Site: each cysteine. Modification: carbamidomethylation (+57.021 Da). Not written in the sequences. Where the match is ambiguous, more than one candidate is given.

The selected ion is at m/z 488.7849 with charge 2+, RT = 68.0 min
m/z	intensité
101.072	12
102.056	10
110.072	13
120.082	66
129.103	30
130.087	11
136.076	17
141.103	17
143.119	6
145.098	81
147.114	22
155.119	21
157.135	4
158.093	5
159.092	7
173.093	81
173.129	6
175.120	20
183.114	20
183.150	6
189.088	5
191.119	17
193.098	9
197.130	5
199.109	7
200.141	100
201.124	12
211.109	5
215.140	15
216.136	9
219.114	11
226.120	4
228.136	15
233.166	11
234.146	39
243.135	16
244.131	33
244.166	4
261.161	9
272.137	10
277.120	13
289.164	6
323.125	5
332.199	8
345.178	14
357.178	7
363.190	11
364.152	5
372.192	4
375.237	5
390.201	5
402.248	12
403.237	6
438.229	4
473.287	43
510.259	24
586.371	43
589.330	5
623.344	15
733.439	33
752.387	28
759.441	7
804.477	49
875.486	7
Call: TAAFLAINR [0.99]
Mods: none
Explained intensity: 58%
Bonds covered: 7 of 8
Protein's organism: Candida albicans
Precursor neutral mass: 975.555 Da
Order not fixed by the main ion series: T1-A2
Fragment assignments: y1 175.120, y2 289.164, y3 402.248, y4 473.287, y5 586.371, y6 733.439, y7 804.477, b2 173.093, b3 244.131, y1-17 158.093, y2-17 272.137, b3-18 226.120, a2 145.098, a3 216.136, internal AF-28 191.119, internal IN-28 200.141, internal AF 219.114, internal IN 228.136, internal FL-28 233.166, internal FL 261.161, internal AFL 332.199, internal AAFL 403.237, imm. F 120.082

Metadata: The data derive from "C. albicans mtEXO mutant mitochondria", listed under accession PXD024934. Sampled organism(s): Candida albicans. The sample: material: isolated mitochondria; extract: FASP trypsin digest. Proteins were proteolysed with trypsin. The mass spectrometer used was LTQ Orbitrap Elite, with HCD as the fragmentation method.